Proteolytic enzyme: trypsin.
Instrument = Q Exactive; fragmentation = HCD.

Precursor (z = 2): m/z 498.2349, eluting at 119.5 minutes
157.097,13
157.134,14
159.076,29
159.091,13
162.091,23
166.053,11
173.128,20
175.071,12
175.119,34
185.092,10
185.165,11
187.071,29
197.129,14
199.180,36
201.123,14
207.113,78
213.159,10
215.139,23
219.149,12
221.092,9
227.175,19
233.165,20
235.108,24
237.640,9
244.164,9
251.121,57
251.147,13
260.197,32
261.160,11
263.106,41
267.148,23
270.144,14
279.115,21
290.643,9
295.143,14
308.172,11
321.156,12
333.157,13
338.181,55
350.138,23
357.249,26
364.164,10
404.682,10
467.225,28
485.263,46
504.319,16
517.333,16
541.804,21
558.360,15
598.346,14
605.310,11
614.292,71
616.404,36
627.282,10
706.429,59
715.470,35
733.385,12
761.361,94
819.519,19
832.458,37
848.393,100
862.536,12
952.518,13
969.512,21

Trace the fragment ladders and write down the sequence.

A precursor at m/z 498.2349 with charge 2+ means a neutral mass of 994.455 Da.

Stepping through the y ions from the C-terminus, beginning from water plus a proton (19.018):
y1 175.119: +156.101 = R
y2 338.181: +163.062 = Y
y3 467.225: +129.044 = E
y4 614.292: +147.067 = F
y5 761.361: +147.069 = F
y6 848.393: +87.032 = S
How far from the last y ion to MH+? 147.07 = F

The matched sequence, FSFFEYR, has a theoretical mass of 994.455 Da.

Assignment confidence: 99%
Annotation: 175.119 = y1+, 207.113 = a2+, 235.108 = b2+, 321.156 = y2-NH3+, 338.181 = y2+, 364.164 = b3-H2O+, 467.225 = y3+, 614.292 = y4+, 761.361 = y5+, 848.393 = y6+
Probably co-isolated: GEILLHVNDFPLK, 3+, precursor 498.95. Ions: 187.071 = b2+, 260.197 = y2+, 357.249 = y3+, 504.319 = y4+, 733.385 = y6+, 832.458 = y7+, 969.512 = y8+